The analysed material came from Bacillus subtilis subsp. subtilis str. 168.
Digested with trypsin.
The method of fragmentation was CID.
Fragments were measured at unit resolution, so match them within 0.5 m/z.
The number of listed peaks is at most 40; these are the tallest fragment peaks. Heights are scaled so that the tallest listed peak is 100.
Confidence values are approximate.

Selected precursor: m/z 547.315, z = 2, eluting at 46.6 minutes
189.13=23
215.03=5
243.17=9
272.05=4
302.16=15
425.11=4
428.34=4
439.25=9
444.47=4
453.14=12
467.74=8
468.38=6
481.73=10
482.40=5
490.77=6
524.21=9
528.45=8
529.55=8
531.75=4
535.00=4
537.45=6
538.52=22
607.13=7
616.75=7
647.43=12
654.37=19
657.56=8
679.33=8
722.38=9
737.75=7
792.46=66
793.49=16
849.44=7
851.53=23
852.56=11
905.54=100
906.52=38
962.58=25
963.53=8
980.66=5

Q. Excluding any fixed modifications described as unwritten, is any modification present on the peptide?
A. Modifications to report: none.

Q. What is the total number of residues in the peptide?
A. Residue count: 10.

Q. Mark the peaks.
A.
189.13  y2
302.16  y3
528.45  y5
722.38  y7
851.53  y8
980.66  y9
490.77  y9 2+
243.17  b2
679.33  b6
792.46  b7
905.54  b8
962.58  b9
647.43  y6-H2O
215.03  a2
481.73  b9 2+ or y9-H2O 2+
538.52  precursor-H2O 2+
793.49  b7 M+1
852.56  y8 M+1
906.52  b8 M+1
963.53  b9 M+1

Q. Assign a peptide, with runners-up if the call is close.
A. IEEGHLLIGL, 99%

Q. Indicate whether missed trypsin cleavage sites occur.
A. No missed cleavages.

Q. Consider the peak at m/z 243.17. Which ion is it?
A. Peak at m/z 243.17, assigned b2: the first 2 residues (IE), charge 1+.

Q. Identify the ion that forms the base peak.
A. Ion: b8. m/z: 905.54. Corresponds to the first 8 residues (IEEGHLLI), charge 1+.